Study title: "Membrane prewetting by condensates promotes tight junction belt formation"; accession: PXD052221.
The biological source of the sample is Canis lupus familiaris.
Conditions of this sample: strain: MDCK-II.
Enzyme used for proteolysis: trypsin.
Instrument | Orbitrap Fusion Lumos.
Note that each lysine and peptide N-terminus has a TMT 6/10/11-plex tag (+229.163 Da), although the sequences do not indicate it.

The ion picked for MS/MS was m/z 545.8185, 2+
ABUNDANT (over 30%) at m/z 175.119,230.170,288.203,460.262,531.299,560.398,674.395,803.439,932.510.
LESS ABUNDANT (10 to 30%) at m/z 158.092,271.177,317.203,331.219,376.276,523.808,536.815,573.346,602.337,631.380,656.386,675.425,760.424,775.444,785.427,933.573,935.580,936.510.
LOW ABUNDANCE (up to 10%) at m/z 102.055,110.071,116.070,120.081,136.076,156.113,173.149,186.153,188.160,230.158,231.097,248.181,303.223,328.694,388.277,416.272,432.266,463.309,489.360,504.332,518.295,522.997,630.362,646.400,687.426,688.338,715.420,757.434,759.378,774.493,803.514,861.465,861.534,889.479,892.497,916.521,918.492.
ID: TEITELR (firm)
Formula: C44[13C]4H84N11[15N]O16
Calculated mass: 1089.6233 Da
Precursor mass error: -0.8 ppm
Bonds covered: 6 of 6
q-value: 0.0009
Observed mass: 1089.622 Da
Stretches of unproven order: none
Fragment assignments: 102.055 is E immonium, 158.092 is y1-17, 175.119 is y1, 230.170 is whole tag, 231.097 is int(TE), 271.177 is y2-17, 288.203 is y2, 303.223 is a1, 331.219 is b1, 432.266 is a2, 460.262 is b2, 518.295 is y4, 536.815 is precursor-18(2+), 573.346 is b3, 631.380 is y5, 646.400 is a4, 656.386 is b4-18, 674.395 is b4, 760.424 is y6, 775.444 is a5, 785.427 is b5-18, 803.439 is b5, 916.521 is b6